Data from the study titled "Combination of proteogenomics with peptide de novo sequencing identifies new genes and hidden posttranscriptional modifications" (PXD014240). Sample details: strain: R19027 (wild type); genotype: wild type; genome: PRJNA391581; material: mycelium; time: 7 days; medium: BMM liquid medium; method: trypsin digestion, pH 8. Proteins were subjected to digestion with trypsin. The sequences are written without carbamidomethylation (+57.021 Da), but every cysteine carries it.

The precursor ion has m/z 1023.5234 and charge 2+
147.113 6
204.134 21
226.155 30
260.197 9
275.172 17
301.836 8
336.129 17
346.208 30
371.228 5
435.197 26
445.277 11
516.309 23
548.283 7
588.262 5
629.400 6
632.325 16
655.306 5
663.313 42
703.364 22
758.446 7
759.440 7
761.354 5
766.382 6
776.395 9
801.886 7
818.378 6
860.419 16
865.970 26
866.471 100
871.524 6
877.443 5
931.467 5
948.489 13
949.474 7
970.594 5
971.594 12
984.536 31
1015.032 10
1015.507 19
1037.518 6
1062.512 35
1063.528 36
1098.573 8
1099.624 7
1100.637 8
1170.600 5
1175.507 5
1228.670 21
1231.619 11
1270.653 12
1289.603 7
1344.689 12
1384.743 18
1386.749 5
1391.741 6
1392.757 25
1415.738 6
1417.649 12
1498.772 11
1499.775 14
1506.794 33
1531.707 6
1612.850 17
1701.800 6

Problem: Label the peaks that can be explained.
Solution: 147.113 y1 | 204.134 y2 | 275.172 y3 | 346.208 y4 | 445.277 y5 | 516.309 y6 | 588.262 b10++ | 629.400 y7 | 655.306 b6 | 758.446 y8 | 818.378 b7 | 865.970 y16++ | 871.524 y9 | 877.443 b16-H2O++ | 970.594 y10 | 1099.624 y11 | 1100.637 y11 13C | 1175.507 b10 | 1228.670 y12 | 1391.741 y13 | 1417.649 b12

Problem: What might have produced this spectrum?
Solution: AEDPKNYEEVIEIAVAAGK (prob. 99%)

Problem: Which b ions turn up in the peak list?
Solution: b6, b7, b10 and b12.

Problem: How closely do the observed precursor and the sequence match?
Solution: m/z calculated: 1023.5231. Resulting error: +0.3 ppm.

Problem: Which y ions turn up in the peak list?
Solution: y1, y2, y3, y4, y5, y6, y7, y8, y9, y10, y11, y12, y13 and y16.